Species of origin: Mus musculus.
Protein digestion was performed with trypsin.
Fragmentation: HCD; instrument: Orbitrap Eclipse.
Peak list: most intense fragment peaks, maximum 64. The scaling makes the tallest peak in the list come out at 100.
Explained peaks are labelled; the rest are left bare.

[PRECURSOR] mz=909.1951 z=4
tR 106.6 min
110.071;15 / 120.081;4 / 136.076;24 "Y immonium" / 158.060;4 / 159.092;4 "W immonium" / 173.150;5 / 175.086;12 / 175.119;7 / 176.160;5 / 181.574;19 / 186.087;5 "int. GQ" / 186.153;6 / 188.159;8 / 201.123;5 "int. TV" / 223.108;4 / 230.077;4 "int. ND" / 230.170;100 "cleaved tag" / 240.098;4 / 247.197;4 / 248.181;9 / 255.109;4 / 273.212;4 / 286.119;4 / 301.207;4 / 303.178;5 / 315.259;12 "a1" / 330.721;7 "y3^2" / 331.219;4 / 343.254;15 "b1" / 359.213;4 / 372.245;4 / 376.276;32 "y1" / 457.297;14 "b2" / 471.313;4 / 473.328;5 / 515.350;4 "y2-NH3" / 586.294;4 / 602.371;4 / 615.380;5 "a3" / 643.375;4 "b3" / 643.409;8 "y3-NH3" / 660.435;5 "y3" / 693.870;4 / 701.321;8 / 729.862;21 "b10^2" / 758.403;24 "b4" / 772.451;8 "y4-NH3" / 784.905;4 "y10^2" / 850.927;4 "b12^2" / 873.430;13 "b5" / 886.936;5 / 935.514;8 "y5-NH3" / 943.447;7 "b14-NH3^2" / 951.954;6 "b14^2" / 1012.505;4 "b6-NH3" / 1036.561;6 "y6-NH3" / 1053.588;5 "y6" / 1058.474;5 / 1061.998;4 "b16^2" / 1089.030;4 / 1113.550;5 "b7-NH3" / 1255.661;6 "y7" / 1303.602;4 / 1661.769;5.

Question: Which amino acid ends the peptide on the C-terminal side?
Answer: It is lysine (K).

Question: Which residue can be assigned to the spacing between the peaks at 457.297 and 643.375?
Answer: The residue matching the gap of 186.078 is tryptophan (W), residue mass 186.079.

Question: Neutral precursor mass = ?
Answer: The m/z less the proton mass (1.00728), all multiplied by 4, is 3632.751 Da.

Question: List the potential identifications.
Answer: (tmt)-LNWDDRTVNDLEDSYGQQW(ox)TYEQRK(tmt), probability 90%

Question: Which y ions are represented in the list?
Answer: y1, y3, y6, y7 and y10.

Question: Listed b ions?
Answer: b1, b2, b3, b4, b5, b10, b12, b14 and b16.

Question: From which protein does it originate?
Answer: Sodium/potassium-transporting ATPase subunit alpha-3 (Atp1a3, Q6PIC6), residues 878 to 902.